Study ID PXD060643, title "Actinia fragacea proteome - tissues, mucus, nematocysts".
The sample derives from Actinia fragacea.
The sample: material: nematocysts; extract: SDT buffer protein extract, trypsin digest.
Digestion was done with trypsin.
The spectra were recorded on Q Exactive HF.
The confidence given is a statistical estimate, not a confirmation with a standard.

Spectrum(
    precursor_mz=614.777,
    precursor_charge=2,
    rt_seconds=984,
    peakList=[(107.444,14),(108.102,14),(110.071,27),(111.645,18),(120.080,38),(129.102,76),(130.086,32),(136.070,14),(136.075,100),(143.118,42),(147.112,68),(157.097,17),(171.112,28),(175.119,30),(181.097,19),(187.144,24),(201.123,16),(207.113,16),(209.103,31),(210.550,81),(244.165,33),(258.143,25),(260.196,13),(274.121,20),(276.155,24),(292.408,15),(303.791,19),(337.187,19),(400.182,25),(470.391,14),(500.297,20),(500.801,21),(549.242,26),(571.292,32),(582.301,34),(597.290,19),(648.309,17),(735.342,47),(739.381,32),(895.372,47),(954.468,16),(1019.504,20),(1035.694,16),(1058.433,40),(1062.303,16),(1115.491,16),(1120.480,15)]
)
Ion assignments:
m/z 147.112: y1
m/z 549.242: y4
m/z 648.309: y5
m/z 735.342: y6
m/z 895.372: y7
m/z 1058.433: y8
m/z 171.112: b2
m/z 129.102: y1-H2O
m/z 130.086: y1-NH3
m/z 258.143: y2-NH3
m/z 143.118: a2
m/z 136.075: immonium Y
Interpretation: VAYC(+57.02)SVNC(+57.02)QK
Conf.: 0.99
PTMs: carbamidomethylation on C4 and carbamidomethylation on C8 | Elemental formula: C50H81N15O17S2 | Monoisotopic mass: 1227.5376 Da | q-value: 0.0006 | Protein match: Ankyrin repeat and MYND domain-containing protein 2-like (LOC116305670, A0A6P8IZY0) | Position in protein: 335-344 | Precursor neutral mass: 1227.539 Da | Residues whose order the peaks leave open: V1-A2, N7-Q9